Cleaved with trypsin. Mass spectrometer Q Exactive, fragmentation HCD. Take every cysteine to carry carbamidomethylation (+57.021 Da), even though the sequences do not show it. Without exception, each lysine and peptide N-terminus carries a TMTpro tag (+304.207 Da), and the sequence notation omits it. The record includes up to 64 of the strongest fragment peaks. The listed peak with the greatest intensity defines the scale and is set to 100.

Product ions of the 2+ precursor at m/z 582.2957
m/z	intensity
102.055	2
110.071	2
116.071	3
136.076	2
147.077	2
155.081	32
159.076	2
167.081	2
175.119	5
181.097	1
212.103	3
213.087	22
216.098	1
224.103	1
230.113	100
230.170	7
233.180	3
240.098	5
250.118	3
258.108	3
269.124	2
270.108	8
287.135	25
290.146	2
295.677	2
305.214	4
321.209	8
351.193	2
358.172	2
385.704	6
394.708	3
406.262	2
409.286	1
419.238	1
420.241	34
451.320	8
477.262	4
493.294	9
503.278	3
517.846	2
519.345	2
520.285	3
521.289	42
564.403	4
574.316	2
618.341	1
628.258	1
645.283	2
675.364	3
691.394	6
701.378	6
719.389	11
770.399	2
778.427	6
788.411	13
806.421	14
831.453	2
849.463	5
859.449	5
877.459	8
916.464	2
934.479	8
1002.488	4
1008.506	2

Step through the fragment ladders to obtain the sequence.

From precursor m/z 582.2957 and charge 2+, the neutral mass comes to 1162.577 Da.

y ions in order from the C-terminus, measured from water plus a proton (19.018):
y2 230.113: +211.095 = a gap that may be N + P (this step gives no order)
y3 287.135: +57.022 = G
y4 358.172: +71.037 = A
Step from the final y ion to the whole peptide (MH+): 805.41 = an unassigned stretch

Starting from a proton (1.007), the b series reads from the N-terminus:
b1 420.241: +419.234 = D with the terminal +304.21
b2 521.289: +101.048 = T
b3 618.341: +97.052 = P
b4 719.389: +101.048 = T
b5 806.421: +87.032 = S
b6 877.459: +71.038 = A
b7 934.479: +57.020 = G
From the last b ion up to MH+ less water: 211.09 = a gap that may be N + P (this step gives no order)

Putting the steps together: DTPTSAG{211.095}. This is not a full sequence.

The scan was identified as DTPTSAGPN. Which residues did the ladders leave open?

211.095 = PN (calculated 211.096)
The peptide's calculated mass is 1162.579 Da.

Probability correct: 99%
Assigned peaks: 155.081 GP internal | 159.076 SA internal | 212.103 y2-H2O | 213.087 y2-NH3 | 216.098 SAG internal | 230.113 y2 | 269.124 y3-H2O | 270.108 y3-NH3 | 287.135 y3 | 305.214 tag ion | 358.172 y4 | 420.241 b1 | 493.294 a2 | 503.278 b2-H2O | 521.289 b2 | 618.341 b3 | 691.394 a4 | 701.378 b4-H2O | 719.389 b4 | 778.427 a5 | 788.411 b5-H2O | 806.421 b5 | 849.463 a6 | 859.449 b6-H2O | 877.459 b6 | 916.464 b7-H2O | 934.479 b7